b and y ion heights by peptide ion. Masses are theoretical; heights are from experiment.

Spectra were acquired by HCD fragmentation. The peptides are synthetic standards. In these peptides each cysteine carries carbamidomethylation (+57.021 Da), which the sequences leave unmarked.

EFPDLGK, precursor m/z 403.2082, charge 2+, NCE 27
147.113 : 40 = y1
204.134 : 149 = y2
265.153 : 999 = y5++
277.118 : 34 = b2
317.218 : 241 = y3
338.687 : 18 = y6++
432.245 : 205 = y4
529.298 : 842 = y5
676.366 : 9 = y6

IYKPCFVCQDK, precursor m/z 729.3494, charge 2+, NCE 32
147.113 : 63 = y1
262.140 : 41 = y2
277.155 : 53 = b2
527.228 : 130 = y8++
550.229 : 236 = y4
591.276 : 298 = y9++
649.297 : 59 = y5
796.366 : 102 = y6
956.396 : 101 = y7
1053.449 : 999 = y8
1181.544 : 92 = y9

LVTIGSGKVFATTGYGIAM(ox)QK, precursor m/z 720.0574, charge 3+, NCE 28
147.113 : 172 = y1
213.160 : 835 = b2
275.171 : 98 = y2
314.207 : 451 = b3
413.710 : 132 = y7++
422.207 : 194 = y3
427.292 : 63 = b4
493.244 : 474 = y4
543.268 : 55 = y10++
606.328 : 210 = y5
663.349 : 766 = y6
748.411 : 90 = b15++
794.414 : 67 = y15++
826.413 : 296 = y7
837.930 : 137 = y16++
866.440 : 651 = y17++
883.434 : 619 = y8
922.982 : 292 = y18++
942.500 : 167 = b19++
973.506 : 999 = y19++
984.482 : 263 = y9
1073.635 : 63 = b11
1085.530 : 166 = y10
1156.567 : 73 = y11
1303.635 : 107 = y12

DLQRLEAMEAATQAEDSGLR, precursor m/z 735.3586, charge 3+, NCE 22
175.119 : 37 = y1
229.118 : 8 = b2
288.203 : 18 = y2
345.224 : 57 = y3
357.177 : 4 = b3
413.725 : 22 = b7++
432.257 : 70 = y4
438.215 : 52 = y8++
479.245 : 38 = b8++
488.738 : 122 = y9++
513.278 : 8 = b4
524.257 : 36 = y10++
543.766 : 254 = b9++
547.283 : 100 = y5
559.775 : 23 = y11++
579.285 : 371 = b10++
614.803 : 218 = b11++
624.297 : 15 = y12++
626.362 : 16 = b5
665.327 : 184 = b12++
676.326 : 301 = y6
689.817 : 11 = y13++
729.356 : 999 = b13++
747.363 : 448 = y7
755.405 : 72 = b6
764.875 : 178 = b14++
826.442 : 84 = b7
829.396 : 15 = b15++
875.422 : 186 = y8
886.910 : 7 = b16++
930.426 : 12 = b17++
957.482 : 67 = b8
976.469 : 190 = y9
1047.506 : 71 = y10
1086.525 : 84 = b9
1118.544 : 32 = y11
1157.562 : 63 = b10
1228.599 : 95 = b11
1247.586 : 15 = y12
1329.647 : 30 = b12

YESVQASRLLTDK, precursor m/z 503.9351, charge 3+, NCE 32
147.113 : 160 = y1
262.140 : 124 = y2
293.113 : 232 = b2
363.187 : 121 = y3
373.232 : 3 = y6++
380.145 : 32 = b3
416.748 : 15 = y7++
452.267 : 55 = y8++
476.271 : 36 = y4
479.214 : 4 = b4
516.296 : 298 = y9++
565.830 : 157 = y10++
589.356 : 17 = y5
609.346 : 999 = y11++
673.867 : 396 = y12++
682.346 : 4 = b12++
745.457 : 14 = y6
832.489 : 78 = y7
903.526 : 154 = y8
1031.584 : 142 = y9
1130.653 : 7 = y10

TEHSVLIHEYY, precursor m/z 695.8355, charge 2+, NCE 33
182.081 : 389 = y1
231.098 : 136 = b2
345.145 : 369 = y2
368.156 : 525 = b3
455.188 : 280 = b4
459.246 : 999 = b8++
474.187 : 27 = y3
512.261 : 42 = y8++
523.767 : 971 = b9++
554.257 : 333 = b5
580.790 : 413 = y9++
605.299 : 186 = b10++
611.246 : 552 = y4
667.341 : 788 = b6
724.330 : 90 = y5
780.425 : 743 = b7
837.414 : 100 = y6
917.484 : 100 = b8
936.483 : 93 = y7
1023.515 : 217 = y8
1046.526 : 84 = b9
1160.573 : 62 = y9

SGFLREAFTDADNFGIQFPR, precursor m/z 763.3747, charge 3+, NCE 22
175.119 : 63 = y1
272.172 : 361 = y2
274.153 : 16 = y4++
292.129 : 33 = b3
330.695 : 31 = y5++
359.206 : 13 = y6++
419.240 : 375 = y3
432.740 : 97 = y7++
454.735 : 30 = b8++
489.761 : 74 = y8++
505.259 : 41 = b9++
547.299 : 563 = y4
561.314 : 28 = b5
562.772 : 162 = b10++
582.793 : 27 = y10++
598.291 : 109 = b11++
640.307 : 25 = y11++
655.804 : 172 = b12++
660.383 : 156 = y5
690.357 : 62 = b6
690.831 : 73 = y12++
712.826 : 305 = b13++
717.404 : 999 = y6
761.394 : 139 = b7
786.360 : 475 = b14++
814.871 : 150 = b15++
864.473 : 210 = y7
871.413 : 110 = b16++
908.462 : 145 = b8
935.442 : 68 = b17++
942.455 : 27 = y16++
978.516 : 99 = y8
1008.976 : 57 = b18++
1009.510 : 134 = b9
1093.542 : 93 = y9
1124.537 : 66 = b10
1195.574 : 43 = b11
1279.607 : 29 = y11
1310.601 : 53 = b12
1380.654 : 17 = y12
1424.644 : 63 = b13

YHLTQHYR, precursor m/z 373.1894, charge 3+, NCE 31
169.595 : 8 = y2++
175.119 : 345 = y1
238.124 : 361 = y3++
301.130 : 814 = b2
338.182 : 999 = y2
352.677 : 318 = y5++
409.219 : 330 = y6++
414.214 : 168 = b3
475.241 : 781 = y3
477.749 : 285 = y7++
515.261 : 55 = b4
603.300 : 391 = y4
704.347 : 754 = y5
780.379 : 10 = b6
817.432 : 260 = y6

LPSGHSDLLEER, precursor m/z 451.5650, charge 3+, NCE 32
175.119 : 429 = y1
211.144 : 43 = b2
273.648 : 37 = y4++
304.162 : 433 = y2
347.661 : 143 = b7++
404.203 : 14 = b8++
433.204 : 668 = y3
492.257 : 23 = b5
499.749 : 421 = y8++
528.259 : 250 = y9++
546.288 : 602 = y4
571.775 : 775 = y10++
620.302 : 999 = y11++
659.372 : 500 = y5
694.315 : 209 = b7
774.399 : 358 = y6
807.400 : 85 = b8
861.431 : 921 = y7
998.490 : 94 = y8
1055.512 : 119 = y9
1142.544 : 116 = y10